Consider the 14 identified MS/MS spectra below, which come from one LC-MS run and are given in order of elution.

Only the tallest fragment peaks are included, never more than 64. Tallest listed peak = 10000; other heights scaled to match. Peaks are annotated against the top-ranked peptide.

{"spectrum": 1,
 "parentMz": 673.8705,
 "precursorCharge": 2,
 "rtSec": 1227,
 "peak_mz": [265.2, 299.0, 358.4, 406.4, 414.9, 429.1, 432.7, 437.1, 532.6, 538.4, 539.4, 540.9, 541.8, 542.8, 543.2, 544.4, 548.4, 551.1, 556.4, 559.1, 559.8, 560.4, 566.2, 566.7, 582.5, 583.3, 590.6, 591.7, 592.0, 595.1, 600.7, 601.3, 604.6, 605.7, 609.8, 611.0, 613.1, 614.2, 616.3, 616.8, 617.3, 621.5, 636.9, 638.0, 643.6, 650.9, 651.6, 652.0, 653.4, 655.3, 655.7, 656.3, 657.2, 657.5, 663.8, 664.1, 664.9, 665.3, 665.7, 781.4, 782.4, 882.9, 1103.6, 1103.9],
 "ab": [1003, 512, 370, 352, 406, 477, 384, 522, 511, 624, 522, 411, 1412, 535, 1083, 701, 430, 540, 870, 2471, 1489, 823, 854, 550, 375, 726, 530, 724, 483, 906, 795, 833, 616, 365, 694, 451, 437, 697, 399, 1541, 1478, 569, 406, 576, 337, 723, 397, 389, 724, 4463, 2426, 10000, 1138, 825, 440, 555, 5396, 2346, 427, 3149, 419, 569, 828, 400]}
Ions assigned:
556.4: y5
781.4: y7 +PK
541.8: y10(2+) +EAT
265.2: b2 +YT
566.2: b5 +EAT
1103.6: b10
548.4: b5-H2O
664.9: precursor-H2O(2+)
782.4: y7 M+1
Sequences that fit:
* YTEATPKPSKPK	99%
Formula: C61H99N15O19 | Calculated monoisotopic mass: 1345.7242 Da | Error: +1.7 ppm | Backbone bonds with an ion: 4 of 11

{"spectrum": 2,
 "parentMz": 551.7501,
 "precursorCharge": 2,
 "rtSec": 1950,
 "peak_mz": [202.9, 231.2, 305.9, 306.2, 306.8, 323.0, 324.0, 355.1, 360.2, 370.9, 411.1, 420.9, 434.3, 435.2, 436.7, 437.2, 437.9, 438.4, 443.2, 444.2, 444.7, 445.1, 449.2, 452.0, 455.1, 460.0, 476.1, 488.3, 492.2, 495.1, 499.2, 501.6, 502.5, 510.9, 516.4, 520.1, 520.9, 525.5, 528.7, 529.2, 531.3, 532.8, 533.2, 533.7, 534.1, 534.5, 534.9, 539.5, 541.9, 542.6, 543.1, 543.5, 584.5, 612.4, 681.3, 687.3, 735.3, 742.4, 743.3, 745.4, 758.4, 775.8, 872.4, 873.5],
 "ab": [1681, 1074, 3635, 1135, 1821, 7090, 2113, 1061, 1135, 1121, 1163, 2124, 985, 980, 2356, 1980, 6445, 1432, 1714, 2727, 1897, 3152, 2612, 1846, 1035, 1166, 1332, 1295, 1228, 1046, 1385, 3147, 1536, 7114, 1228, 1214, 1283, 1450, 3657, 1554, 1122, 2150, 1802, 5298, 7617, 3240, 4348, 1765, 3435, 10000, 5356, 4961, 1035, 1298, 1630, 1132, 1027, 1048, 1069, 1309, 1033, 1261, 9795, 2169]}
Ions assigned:
449.2: y4
612.4: y5 +Y
743.3: y6 +M
872.4: y7 +E
436.7: y7(2+)
231.2: b2 +VM
360.2: b3 +E
542.6: precursor-H2O(2+)
873.5: y7 M+1
Sequences that fit:
* VMEMYSSQK	99%
Formula: C46H75N11O16S2 | Calculated monoisotopic mass: 1101.4835 Da | Error: +2.0 ppm | Backbone bonds with an ion: 4 of 8

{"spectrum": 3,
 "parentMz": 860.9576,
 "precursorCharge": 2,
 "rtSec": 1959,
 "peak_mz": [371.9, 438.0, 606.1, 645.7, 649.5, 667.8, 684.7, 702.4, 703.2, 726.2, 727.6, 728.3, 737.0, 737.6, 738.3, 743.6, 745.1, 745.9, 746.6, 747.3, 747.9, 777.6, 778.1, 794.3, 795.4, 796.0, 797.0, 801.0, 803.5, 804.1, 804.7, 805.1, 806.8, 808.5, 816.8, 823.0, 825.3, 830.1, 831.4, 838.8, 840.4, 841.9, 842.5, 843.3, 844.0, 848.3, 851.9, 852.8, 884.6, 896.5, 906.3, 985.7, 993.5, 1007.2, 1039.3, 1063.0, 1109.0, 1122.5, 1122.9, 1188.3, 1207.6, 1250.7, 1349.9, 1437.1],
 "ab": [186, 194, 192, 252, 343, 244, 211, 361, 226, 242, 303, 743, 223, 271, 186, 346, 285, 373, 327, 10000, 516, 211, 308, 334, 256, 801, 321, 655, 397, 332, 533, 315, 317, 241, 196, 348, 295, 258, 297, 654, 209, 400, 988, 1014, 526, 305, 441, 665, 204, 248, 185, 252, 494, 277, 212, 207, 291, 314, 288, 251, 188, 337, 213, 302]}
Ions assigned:
649.5: y7
993.5: y11
1122.5: y12 +E
1250.7: y13 +K
985.7: b10
896.5: b9-H2O
Sequences that fit:
* NAVSVKESVASSSSGALK	90%
Formula: C71H125N21O28 | Calculated monoisotopic mass: 1719.9003 Da | Error: +0.2 ppm | Backbone bonds with an ion: 5 of 17

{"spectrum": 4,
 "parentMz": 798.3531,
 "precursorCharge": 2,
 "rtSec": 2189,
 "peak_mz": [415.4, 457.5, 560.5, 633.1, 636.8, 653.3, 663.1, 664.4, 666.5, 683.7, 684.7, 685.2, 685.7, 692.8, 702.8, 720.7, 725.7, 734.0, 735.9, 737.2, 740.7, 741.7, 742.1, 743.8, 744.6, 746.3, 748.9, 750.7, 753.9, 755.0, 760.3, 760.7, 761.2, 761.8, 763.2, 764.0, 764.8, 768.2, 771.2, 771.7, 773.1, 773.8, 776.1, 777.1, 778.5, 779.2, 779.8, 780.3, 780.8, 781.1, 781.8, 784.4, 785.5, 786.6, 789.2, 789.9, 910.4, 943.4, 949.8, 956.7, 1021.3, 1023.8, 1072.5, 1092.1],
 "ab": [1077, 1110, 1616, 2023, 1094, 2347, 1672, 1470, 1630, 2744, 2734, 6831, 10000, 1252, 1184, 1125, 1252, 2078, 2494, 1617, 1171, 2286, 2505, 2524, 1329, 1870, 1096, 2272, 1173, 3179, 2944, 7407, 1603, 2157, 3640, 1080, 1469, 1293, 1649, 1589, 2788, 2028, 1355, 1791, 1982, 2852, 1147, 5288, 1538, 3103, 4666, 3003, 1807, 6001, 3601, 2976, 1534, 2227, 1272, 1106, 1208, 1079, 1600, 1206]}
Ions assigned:
943.4: y8
685.7: y11(2+) +HC[Carbamidomethyl]E
653.3: b5
1072.5: y9 or b9
789.2: precursor-H2O(2+)
Sequences that fit:
* LLHC[Carbamidomethyl]ESSNMDFSR	90%
Formula: C65H102N20O23S2 | Calculated monoisotopic mass: 1594.6868 Da | Error: +3.0 ppm | Backbone bonds with an ion: 2 of 12

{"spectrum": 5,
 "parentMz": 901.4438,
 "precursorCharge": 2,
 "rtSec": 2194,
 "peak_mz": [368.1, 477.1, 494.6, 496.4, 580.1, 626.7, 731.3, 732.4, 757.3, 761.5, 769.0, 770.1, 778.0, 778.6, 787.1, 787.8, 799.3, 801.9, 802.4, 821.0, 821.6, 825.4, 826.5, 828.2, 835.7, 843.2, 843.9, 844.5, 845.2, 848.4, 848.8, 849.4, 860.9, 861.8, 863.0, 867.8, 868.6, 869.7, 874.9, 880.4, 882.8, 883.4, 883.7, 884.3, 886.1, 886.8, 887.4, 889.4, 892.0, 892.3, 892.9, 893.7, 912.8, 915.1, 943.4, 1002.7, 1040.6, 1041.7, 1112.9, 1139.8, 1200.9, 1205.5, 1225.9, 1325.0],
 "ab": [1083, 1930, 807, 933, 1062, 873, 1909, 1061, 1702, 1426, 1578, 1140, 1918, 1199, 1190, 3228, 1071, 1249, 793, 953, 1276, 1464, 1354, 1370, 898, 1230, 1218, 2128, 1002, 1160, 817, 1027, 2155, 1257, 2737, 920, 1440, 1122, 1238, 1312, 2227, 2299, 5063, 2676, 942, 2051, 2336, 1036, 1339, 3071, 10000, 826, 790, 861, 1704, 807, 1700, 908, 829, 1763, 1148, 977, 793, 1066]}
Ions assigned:
757.3: y7
943.4: y9 +AD
1205.5: y11 +M[Oxidation]D
801.9: y16(2+)
368.1: b5-NH3
892.9: precursor-H2O(2+)
Sequences that fit:
* QAGGAIVM[Oxidation]DADATSTLHK	90%
Formula: C74H124N22O28S | Calculated monoisotopic mass: 1800.8676 Da | Error: +3.0 ppm | Backbone bonds with an ion: 4 of 17

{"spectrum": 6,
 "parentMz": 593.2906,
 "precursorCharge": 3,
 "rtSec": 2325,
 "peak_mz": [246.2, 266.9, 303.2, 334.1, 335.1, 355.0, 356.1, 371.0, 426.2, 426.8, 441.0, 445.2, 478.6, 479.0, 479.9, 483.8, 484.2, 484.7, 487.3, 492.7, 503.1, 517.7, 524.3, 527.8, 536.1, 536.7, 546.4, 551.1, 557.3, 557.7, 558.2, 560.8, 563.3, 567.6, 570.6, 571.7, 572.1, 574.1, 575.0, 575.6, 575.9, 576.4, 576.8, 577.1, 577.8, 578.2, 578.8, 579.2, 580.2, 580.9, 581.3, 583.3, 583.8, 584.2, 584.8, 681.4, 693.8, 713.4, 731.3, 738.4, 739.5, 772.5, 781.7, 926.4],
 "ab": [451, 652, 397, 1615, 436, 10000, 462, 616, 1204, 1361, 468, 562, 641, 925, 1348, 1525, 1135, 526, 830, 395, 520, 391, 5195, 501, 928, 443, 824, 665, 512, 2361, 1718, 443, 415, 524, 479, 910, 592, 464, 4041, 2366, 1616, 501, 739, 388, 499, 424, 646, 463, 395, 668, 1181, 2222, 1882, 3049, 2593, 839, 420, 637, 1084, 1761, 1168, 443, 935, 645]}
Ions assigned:
303.2: y2 +QR
445.2: y4 +AA
546.4: y5 +T
524.3: y11(2+)
781.7: y17(2+)
575.0: b6
731.3: b8 +GV
738.4: b17(2+)
557.3: b6-H2O
713.4: b8-H2O
Sequences that fit:
* SETSGLGVGAGGQMTAAQR	90%
Formula: C70H120N24O28S | Calculated monoisotopic mass: 1776.8425 Da | Error: +4.2 ppm | Backbone bonds with an ion: 6 of 18

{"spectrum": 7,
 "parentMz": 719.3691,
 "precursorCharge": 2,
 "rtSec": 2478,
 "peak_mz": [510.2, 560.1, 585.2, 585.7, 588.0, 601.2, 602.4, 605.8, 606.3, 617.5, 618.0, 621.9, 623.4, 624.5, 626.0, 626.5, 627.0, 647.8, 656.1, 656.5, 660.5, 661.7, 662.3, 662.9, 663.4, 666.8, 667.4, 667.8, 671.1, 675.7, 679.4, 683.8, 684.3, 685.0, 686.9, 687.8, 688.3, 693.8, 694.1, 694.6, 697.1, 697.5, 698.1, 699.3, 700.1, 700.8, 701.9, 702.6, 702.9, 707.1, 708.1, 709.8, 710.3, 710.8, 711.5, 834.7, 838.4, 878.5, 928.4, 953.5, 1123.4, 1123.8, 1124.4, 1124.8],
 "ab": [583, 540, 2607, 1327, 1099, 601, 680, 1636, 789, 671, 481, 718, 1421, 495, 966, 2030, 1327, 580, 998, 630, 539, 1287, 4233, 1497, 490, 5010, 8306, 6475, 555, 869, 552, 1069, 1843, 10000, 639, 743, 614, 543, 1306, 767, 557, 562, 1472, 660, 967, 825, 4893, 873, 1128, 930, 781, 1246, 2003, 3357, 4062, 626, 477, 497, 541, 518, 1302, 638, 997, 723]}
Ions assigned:
510.2: y4
623.4: y5 +L
1123.4: y10
626.5: y11(2+) +K
662.3: y12(2+) +A
601.2: b6
700.1: b7 +V
928.4: b9 +DL
606.3: y5-NH3
710.8: precursor-H2O(2+)
624.5: y5 M+1
Sequences that fit:
* DAKGNDVDLSIYK	90%
Formula: C62H100N16O23 | Calculated monoisotopic mass: 1436.7147 Da | Error: +6.2 ppm | Backbone bonds with an ion: 7 of 12

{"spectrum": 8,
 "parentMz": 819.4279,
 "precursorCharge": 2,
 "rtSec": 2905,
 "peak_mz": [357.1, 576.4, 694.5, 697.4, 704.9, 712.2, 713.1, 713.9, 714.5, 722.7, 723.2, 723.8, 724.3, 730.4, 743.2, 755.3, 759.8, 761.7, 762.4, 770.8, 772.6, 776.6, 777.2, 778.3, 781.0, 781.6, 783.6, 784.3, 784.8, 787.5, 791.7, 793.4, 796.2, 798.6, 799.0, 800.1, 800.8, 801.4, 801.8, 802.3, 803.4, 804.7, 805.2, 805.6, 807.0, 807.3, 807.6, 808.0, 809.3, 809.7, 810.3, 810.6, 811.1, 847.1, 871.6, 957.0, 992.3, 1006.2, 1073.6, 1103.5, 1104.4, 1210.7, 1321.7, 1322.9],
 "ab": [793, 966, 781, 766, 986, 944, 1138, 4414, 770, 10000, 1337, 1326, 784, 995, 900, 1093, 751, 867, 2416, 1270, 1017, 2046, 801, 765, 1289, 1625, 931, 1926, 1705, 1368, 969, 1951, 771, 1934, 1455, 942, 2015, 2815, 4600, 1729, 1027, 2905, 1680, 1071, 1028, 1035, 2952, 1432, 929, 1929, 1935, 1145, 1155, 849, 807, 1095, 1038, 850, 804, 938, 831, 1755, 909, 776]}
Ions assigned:
730.4: y8
1073.6: y11 +EVD
1210.7: y12 +H
694.5: b6
793.4: b7 +V
1321.7: b13
Sequences that fit:
* SQLVHEVDALGGDIGK	90%
Formula: C70H116N20O25 | Calculated monoisotopic mass: 1636.8420 Da | Error: -0.5 ppm | Backbone bonds with an ion: 6 of 15

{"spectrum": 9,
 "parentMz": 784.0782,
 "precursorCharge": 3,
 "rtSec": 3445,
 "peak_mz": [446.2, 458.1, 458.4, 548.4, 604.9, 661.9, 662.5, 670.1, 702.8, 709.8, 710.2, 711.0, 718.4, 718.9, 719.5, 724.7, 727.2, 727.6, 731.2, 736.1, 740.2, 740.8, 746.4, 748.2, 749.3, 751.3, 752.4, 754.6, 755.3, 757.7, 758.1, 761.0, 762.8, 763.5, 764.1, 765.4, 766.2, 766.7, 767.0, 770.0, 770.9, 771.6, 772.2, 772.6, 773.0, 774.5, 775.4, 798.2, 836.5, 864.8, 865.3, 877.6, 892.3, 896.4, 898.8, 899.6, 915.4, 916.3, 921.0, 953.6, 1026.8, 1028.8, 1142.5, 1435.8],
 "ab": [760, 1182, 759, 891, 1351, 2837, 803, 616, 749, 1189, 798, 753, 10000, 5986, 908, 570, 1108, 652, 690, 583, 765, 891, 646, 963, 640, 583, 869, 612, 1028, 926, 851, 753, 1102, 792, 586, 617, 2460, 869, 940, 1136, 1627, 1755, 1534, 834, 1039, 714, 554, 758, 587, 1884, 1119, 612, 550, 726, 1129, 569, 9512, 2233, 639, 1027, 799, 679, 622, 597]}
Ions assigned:
446.2: y4
915.4: y8
458.4: y8(2+)
1142.5: y10 +NL
548.4: b9(2+)
604.9: b10(2+) +L
661.9: b11(2+) +N
1435.8: b12 +L
718.4: b12(2+)
836.5: b7-H2O
758.1: b13-H2O(2+)
916.3: y8 M+1
Sequences that fit:
* LAHYQIQQILNLPEENPSSR	90%
Formula: C103H164N30O33 | Calculated monoisotopic mass: 2349.2077 Da | Error: +2.2 ppm | Backbone bonds with an ion: 5 of 19

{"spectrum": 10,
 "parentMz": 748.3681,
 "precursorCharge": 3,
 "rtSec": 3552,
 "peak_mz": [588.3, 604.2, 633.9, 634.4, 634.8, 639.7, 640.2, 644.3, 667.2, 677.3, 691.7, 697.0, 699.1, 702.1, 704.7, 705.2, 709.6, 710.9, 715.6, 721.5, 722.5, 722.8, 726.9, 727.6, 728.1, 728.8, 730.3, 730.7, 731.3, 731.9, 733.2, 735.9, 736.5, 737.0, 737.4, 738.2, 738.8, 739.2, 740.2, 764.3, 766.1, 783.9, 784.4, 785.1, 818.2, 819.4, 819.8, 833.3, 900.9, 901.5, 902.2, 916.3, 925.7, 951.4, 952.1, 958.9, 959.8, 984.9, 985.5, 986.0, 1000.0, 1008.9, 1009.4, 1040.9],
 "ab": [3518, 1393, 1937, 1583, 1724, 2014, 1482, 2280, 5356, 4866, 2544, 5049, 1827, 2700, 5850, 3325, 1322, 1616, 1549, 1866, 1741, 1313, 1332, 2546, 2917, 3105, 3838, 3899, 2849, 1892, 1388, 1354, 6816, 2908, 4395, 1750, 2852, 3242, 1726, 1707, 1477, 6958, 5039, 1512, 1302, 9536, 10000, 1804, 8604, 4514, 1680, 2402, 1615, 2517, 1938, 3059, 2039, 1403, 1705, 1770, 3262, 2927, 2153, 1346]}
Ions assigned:
640.2: y11(2+)
697.0: y12(2+) +N
783.9: y14(2+) +SS
819.4: y15(2+) +A
900.9: y16(2+) +Y
951.4: y17(2+) +T
677.3: b6
764.3: b7 or b14(2+)
Sequences that fit:
* [Acetyl]-ALDTYASSNPNDVHEDVLLK	90%
Formula: C97H151N25O36 | Calculated monoisotopic mass: 2242.0754 Da | Error: +3.2 ppm | Backbone bonds with an ion: 6 of 19

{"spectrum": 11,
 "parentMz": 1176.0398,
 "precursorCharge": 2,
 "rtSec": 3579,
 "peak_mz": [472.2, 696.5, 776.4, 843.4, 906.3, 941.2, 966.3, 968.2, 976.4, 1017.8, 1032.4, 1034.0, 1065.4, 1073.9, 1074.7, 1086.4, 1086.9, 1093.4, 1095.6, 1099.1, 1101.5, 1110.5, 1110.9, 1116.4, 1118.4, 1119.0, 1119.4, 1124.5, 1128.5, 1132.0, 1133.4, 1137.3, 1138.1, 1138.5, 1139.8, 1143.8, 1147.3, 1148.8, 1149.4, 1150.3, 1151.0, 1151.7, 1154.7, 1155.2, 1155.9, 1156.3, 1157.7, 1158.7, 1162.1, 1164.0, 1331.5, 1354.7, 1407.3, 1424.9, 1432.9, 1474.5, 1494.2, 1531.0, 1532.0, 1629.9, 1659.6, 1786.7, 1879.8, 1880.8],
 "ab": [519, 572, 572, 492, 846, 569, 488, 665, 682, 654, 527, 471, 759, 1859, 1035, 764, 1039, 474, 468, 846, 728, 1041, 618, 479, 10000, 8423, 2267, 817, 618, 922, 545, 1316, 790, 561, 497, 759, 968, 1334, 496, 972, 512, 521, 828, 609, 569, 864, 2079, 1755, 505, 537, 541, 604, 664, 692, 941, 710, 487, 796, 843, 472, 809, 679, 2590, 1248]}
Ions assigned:
696.5: y6
843.4: y7 +F
1017.8: y9 +SS
1531.0: y16
1659.6: y17 +E
1879.8: y19 +GY
1073.9: y22(2+) +PAV
472.2: b5
1032.4: b11-NH3
1532.0: y16 M+1
1880.8: y19 M+1
Sequences that fit:
* FGPAVGYEGGNGGGNSSFFSSVTR	90%
Formula: C103H147N29O35 | Calculated monoisotopic mass: 2350.0614 Da | Error: +1.5 ppm | Backbone bonds with an ion: 7 of 23

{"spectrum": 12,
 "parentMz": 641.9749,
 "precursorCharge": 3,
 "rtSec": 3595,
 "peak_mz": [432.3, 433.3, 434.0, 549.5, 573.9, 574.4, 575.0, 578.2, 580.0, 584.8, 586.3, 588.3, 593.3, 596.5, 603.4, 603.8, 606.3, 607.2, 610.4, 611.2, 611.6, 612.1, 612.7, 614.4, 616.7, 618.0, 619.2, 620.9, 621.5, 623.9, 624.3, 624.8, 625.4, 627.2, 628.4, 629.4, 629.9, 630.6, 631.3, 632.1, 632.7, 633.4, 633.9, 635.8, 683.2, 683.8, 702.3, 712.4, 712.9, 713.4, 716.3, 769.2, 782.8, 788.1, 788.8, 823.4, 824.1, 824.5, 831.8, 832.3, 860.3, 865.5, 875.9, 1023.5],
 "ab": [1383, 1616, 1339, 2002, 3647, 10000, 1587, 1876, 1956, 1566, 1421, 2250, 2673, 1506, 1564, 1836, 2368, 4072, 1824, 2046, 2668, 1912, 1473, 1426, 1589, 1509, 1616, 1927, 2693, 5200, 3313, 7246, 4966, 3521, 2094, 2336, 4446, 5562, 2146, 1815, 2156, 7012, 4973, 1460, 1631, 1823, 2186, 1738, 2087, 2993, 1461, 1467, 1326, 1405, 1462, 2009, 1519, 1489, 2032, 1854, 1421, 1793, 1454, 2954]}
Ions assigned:
702.3: y6
865.5: y7 +Y
1023.5: y9 +SA
619.2: y11(2+) +NV
Sequences that fit:
* NFPEAENVSAYDGLELR	90%
Formula: C84H126N22O30 | Calculated monoisotopic mass: 1922.9010 Da | Error: +1.0 ppm | Backbone bonds with an ion: 4 of 16

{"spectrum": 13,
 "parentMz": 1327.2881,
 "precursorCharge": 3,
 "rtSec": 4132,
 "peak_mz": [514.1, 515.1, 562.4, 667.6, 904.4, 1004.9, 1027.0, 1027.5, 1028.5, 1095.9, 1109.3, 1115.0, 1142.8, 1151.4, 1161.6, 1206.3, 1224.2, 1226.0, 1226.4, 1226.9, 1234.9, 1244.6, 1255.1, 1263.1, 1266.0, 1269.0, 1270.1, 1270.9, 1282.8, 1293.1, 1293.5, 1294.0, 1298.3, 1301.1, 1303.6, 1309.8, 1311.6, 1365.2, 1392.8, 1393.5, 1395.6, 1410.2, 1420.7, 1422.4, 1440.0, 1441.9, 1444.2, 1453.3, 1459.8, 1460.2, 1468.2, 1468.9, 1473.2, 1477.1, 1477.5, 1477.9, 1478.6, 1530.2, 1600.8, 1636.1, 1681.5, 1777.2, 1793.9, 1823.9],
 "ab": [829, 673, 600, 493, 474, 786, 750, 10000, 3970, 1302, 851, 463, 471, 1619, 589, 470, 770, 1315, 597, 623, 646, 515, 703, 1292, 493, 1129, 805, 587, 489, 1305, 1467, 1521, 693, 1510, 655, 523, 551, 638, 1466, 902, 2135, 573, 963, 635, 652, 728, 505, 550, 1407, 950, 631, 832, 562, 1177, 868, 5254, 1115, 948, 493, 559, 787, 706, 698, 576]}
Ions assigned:
562.4: y5
1027.5: y10
514.1: y10(2+)
1311.6: y14
1600.8: y17 +AAF
1115.0: y24(2+)
1244.6: y26(2+) +QM
1293.1: y27(2+) +P
1410.2: y29(2+) +AY
1459.8: y30(2+) +V
904.4: b8
1161.6: b11 +TGV
1395.6: b13 +AY
1226.0: b24(2+)
1420.7: b29(2+)
1477.1: b30(2+) +L
1468.2: b30-H2O(2+)
1028.5: y10 M+1
Sequences that fit:
* SSHPC[Carbamidomethyl]YGDTGVAYPQMANTSAIAAAFGGGLPPGITGTNDR	90%
Formula: C170H259N49O58S2 | Calculated monoisotopic mass: 3978.8265 Da | Error: +4.0 ppm | Backbone bonds with an ion: 12 of 39

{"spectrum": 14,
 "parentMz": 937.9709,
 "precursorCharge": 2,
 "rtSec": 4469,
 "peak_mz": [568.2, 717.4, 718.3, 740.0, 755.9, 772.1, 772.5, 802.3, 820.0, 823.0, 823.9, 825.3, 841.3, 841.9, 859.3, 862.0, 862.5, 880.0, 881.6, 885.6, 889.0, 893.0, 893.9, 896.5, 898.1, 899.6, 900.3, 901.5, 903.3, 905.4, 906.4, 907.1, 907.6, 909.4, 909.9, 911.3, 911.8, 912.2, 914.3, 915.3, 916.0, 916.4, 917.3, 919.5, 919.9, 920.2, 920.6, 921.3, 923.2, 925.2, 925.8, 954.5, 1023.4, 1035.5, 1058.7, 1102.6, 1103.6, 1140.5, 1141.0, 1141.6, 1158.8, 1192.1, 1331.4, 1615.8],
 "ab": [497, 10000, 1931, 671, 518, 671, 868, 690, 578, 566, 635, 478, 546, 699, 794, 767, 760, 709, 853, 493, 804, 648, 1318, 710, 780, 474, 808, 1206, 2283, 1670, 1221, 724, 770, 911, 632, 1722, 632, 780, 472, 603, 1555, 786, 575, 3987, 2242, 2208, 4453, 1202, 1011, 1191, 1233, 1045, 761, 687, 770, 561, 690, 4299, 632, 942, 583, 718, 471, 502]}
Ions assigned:
717.4: y6
903.3: y8 +SV
1103.6: y10 +SL
568.2: b5
772.5: b7 +GF
859.3: b8 +S
1158.8: b11 +LSV
885.6: y8-H2O
841.3: b8-H2O
954.5: b9-H2O
1140.5: b11-H2O
718.3: y6 M+1
Sequences that fit:
* [Gln->pyro-Glu]-QLTLEGFSLSVPADQMR	90%
Formula: C82H131N21O27S | Calculated monoisotopic mass: 1873.9244 Da | Error: +1.5 ppm | Backbone bonds with an ion: 5 of 16

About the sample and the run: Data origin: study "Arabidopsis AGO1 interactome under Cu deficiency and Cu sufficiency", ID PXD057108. Species: Arabidopsis thaliana. Seedlings grown 12 days on Cu-sufficient or Cu-deficient plates; TST-AGO1 complexes purified on Strep-Tactin XT; short SDS-PAGE, in-gel trypsin digestion, C18 desalting; nanoLC C18 60 min gradient, Orbitrap Fusion positive DDA Top50 with CID ion-trap MS/MS. Conditions of this sample: strain: Col-0; material: seedlings; time: 12 days growth; extract: Strep-Tactin affinity purification of TST-AGO1 complexes. Peptides were generated by digestion with trypsin. Instrument = Orbitrap Fusion; fragmentation = CID. Fragments were measured at unit resolution, so match them within 0.5 m/z.